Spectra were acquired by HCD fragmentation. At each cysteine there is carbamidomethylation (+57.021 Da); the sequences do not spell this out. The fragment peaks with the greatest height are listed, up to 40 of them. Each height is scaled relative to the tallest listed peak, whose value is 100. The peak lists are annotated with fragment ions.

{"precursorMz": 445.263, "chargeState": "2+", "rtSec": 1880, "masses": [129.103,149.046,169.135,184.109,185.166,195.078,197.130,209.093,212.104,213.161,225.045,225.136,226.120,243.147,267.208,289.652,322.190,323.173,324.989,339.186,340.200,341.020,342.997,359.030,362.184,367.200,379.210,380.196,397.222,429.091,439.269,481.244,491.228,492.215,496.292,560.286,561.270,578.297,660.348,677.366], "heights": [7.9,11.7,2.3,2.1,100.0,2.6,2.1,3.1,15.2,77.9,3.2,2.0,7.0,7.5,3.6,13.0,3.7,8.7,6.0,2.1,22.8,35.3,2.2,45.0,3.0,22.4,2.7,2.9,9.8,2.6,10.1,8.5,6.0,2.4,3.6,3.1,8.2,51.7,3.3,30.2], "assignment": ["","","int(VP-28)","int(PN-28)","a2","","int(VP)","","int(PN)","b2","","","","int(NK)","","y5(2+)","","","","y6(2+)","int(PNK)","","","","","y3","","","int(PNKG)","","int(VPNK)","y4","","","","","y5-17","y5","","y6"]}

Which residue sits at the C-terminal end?
Tyrosine (Y).

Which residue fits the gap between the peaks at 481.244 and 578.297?
Peak-to-peak difference 97.053; matches proline (P), residue mass 97.053.

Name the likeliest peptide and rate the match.
* LVVPNKGY	98%

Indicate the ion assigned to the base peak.
The m/z 185.166 peak is a2, meaning the first 2 residues (LV), charge 1+, minus CO.

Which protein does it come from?
Protein FAM219A (FAM219A, Q8IW50), residues 89 to 96.

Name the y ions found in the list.
y3, y4, y5 and y6.

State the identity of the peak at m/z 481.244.
m/z 481.244 = y4; the last 4 residues (NKGY), charge 1+.